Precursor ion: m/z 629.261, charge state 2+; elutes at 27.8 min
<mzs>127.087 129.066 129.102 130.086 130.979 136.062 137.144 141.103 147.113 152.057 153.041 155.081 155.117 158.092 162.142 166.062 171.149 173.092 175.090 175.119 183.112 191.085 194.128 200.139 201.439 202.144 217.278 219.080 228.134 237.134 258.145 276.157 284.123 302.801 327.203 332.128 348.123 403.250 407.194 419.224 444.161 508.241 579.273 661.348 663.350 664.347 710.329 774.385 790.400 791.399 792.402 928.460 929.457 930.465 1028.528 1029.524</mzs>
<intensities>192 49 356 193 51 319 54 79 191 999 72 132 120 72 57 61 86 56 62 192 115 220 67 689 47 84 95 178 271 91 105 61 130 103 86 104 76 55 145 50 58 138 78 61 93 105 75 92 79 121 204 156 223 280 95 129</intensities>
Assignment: M(+15.99)AEAEMATMEK
Match confidence: firm
Mods: oxidation on M1 | Formula: C49H84N12O20S3 | Calculated mass: 1256.5087 Da | Intensity explained: 25% | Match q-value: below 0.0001 | From protein: Leucine--tRNA ligase (leuS, B4EV14) | Species: Proteus mirabilis | Neutral mass: 1256.507 Da
Fragment annotation:
147.113 → y1
276.157 → y2
407.194 → y3
508.241 → y4
579.273 → y5
710.329 → y6
219.080 → b2
348.123 → b3
129.102 → y1-H2O
130.086 → y1-NH3
258.145 → y2-H2O
155.081 → b2-CH4SO
284.123 → b3-CH4SO
191.085 → a2

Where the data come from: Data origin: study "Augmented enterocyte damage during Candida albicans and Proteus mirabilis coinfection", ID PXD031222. Species in the dataset: Candida albicans and Proteus mirabilis HI4320. Recorded for this sample: strain: HI4320; medium: KBM cell culture medium; treatment: none (unconditioned medium); time: 5 h. Digestion of the proteins employed trypsin. Spectrometer: Q Exactive HF.